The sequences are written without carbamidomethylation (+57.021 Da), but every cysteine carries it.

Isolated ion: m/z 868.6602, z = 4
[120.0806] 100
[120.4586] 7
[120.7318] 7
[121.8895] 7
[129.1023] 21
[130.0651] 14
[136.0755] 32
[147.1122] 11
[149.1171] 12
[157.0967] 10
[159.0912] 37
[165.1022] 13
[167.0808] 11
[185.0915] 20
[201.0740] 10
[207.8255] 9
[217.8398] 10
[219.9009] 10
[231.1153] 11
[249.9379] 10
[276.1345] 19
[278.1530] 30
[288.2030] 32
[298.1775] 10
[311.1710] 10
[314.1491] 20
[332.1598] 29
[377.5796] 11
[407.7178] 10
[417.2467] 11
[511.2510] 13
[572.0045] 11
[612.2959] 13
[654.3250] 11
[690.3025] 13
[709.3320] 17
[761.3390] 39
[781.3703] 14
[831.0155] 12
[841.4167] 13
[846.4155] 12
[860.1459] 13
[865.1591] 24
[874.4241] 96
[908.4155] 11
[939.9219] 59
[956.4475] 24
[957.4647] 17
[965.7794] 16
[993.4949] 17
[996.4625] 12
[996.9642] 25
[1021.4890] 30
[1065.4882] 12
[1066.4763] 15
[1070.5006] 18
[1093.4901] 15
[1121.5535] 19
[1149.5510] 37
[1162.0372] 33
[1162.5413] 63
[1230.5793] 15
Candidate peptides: {"FRCPEALFQPSFLGMEAN(-17.03)GIHETTYNSIMK": "very weak, 35%"}
Precursor neutral mass: 3470.612 Da
Labelled peaks: imm F = 120.0806 | y1-18 = 129.1023 | imm Y = 136.0755 | y1 = 147.1122 | int(PS-28) = 157.0967 | int(PS-18) = 167.0808 | int(PS) = 185.0915 | int(FQ) = 276.1345 | y2 = 278.1530 | int(PSF-18) = 314.1491 | int(PSF) = 332.1598 | b8^2+ = 511.2510 | y10^2+ = 612.2959 | b5 = 690.3025 | b6 = 761.3390 | y14^2+ = 781.3703 | b7 = 874.4241 | y17^2+ = 939.9219 | y8 = 957.4647 | a8 = 993.4949 | y18^2+ = 996.4625 | y18^2+ M+1 = 996.9642 | b8 = 1021.4890 | b28^3+ = 1065.4882 | a9 = 1121.5535 | b9 = 1149.5510 | y21^2+ = 1162.0372 | y21^2+ M+1 = 1162.5413

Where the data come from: enzyme=trypsin. Data were collected on Orbitrap Fusion.